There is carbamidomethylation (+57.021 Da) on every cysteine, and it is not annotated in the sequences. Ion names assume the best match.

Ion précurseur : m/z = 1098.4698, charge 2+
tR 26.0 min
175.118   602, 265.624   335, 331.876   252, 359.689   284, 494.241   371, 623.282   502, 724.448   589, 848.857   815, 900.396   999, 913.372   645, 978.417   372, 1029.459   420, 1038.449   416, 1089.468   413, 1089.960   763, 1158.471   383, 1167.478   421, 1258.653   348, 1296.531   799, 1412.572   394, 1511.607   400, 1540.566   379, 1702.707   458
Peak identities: [(900.396, "b(7)"), (848.857, "y(14) 2+"), (1296.531, "y(11)"), (1089.960, "p-NH3 2+"), (913.372, "y(15) 2+"), (175.118, "y(1)"), (623.282, "y(5)"), (1702.707, "b(14)"), (1167.478, "y(10)"), (1029.459, "b(8)"), (1038.449, "y(9)"), (1089.468, "p-H2O 2+"), (1158.471, "b(9)"), (494.241, "y(4)")]
Sequence: LQEEREDEEASQEEMSTR [90%]
Modified residues: none | Mass error: -1.5 ppm | Bond coverage: 8 of 17 | Protein match: Sestrin-3 (SESN3, P58005) | Species: Homo sapiens | Observed mass: 2194.925 Da

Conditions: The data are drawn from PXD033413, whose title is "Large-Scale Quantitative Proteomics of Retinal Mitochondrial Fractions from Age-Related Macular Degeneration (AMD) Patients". The biological material was derived from Homo sapiens. Conditions of this sample: material: retinal pigment epithelium, organelle-enriched fraction; clinical group: early AMD (Minnesota Grading System stage 2). Enzymatic digestion was performed using trypsin. The data come from Orbitrap Fusion Lumos.